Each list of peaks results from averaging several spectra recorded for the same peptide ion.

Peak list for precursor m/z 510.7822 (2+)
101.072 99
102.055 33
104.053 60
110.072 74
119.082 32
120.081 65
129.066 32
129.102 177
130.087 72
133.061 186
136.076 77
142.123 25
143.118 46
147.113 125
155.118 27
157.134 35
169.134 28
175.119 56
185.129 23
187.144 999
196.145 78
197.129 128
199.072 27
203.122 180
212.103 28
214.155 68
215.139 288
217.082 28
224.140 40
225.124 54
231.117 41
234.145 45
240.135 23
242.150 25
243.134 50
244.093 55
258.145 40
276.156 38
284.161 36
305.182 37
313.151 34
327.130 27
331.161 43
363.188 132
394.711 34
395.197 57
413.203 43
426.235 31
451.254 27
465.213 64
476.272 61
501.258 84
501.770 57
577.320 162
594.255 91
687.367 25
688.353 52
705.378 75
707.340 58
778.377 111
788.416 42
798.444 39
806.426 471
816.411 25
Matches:
- TLTQTLSEK, almost certain, 99%
Modified residues: none | Matched intensity: 60% | Stretches of unproven order: T1-L2
Annotation:
101.072 99 immonium Q
102.055 33 immonium E
104.053 60 unknown
110.072 74 unknown
119.082 32 unknown
120.081 65 unknown
129.066 32 unknown
129.102 177 y1-H2O
130.087 72 y1-NH3
133.061 186 unknown
136.076 77 unknown
142.123 25 unknown
143.118 46 unknown
147.113 125 y1
155.118 27 unknown
157.134 35 unknown
169.134 28 unknown
175.119 56 unknown
185.129 23 unknown
187.144 999 a2
196.145 78 unknown
197.129 128 b2-H2O
199.072 27 int(SE-H2O)
203.122 180 unknown
212.103 28 unknown
214.155 68 unknown
215.139 288 b2
217.082 28 int(SE)
224.140 40 unknown
225.124 54 unknown
231.117 41 unknown
234.145 45 unknown
240.135 23 unknown
242.150 25 unknown
243.134 50 unknown
244.093 55 unknown
258.145 40 y2-H2O
276.156 38 y2
284.161 36 unknown
305.182 37 unknown
313.151 34 int(TQT-H2O)
327.130 27 unknown
331.161 43 int(TQT)
363.188 132 y3
394.711 34 y7-H2O^2+
395.197 57 unknown
413.203 43 unknown
426.235 31 b4-H2O
451.254 27 y8-H2O^2+
465.213 64 unknown
476.272 61 y4
501.258 84 unknown
501.770 57 unknown
577.320 162 y5
594.255 91 unknown
687.367 25 y6-H2O
688.353 52 y6-NH3
705.378 75 y6
707.340 58 unknown
778.377 111 unknown
788.416 42 y7-H2O
798.444 39 unknown
806.426 471 y7
816.411 25 unknown

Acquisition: The sample under study is from Escherichia coli. Peptides were fragmented with HCD.